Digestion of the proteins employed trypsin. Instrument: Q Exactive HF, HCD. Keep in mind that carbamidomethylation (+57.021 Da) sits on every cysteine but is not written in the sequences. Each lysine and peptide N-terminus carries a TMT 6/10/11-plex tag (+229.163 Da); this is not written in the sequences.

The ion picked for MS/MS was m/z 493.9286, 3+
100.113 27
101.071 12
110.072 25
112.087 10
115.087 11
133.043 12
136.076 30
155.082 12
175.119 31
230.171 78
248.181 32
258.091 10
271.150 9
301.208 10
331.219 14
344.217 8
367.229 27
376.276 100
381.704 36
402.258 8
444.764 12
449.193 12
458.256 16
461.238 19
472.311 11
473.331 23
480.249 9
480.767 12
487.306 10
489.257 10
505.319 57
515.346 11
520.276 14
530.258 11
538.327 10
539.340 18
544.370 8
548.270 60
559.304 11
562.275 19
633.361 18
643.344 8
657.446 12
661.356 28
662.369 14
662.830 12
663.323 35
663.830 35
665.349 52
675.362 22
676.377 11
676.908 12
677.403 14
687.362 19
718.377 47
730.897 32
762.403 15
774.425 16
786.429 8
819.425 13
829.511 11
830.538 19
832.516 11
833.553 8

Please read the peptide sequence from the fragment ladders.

Neutral mass 1478.764 Da (precursor m/z 493.9286, 3+).

y series, read from the C-terminus, beginning at water plus a proton (19.018):
y1 376.276: +357.258 = K(+229.16)
y2 505.319: +129.043 = E
y3 665.349: +160.030 = C(+57.02)
y4 762.403: +97.054 = P
y5 819.425: +57.022 = G
End of the y ladder to MH+: 660.35 = residues not identified by this step

b-ion ladder, read starting at the N-terminus, from a single proton (1.007):
b1 301.208: +300.201 = A with the terminal +229.16
b2 461.238: +160.030 = C(+57.02)
b3 548.270: +87.032 = S
b4 661.356: +113.086 = L/I
b5 718.377: +57.021 = G

Peptide: ACSLGPCEK | calculated mass: 1478.763 Da. Caveat: nothing in these steps tells L from I.

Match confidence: 99%
Assignments: 133.043 -> imm C(cam), 230.171 -> tag ion, 301.208 -> b1, 376.276 -> y1, 381.704 -> y4 2+, 461.238 -> b2, 487.306 -> y2-H2O, 505.319 -> y2, 520.276 -> a3, 530.258 -> b3-H2O, 548.270 -> b3, 633.361 -> a4, 643.344 -> b4-H2O, 661.356 -> b4, 665.349 -> y3, 718.377 -> b5, 762.403 -> y4, 819.425 -> y5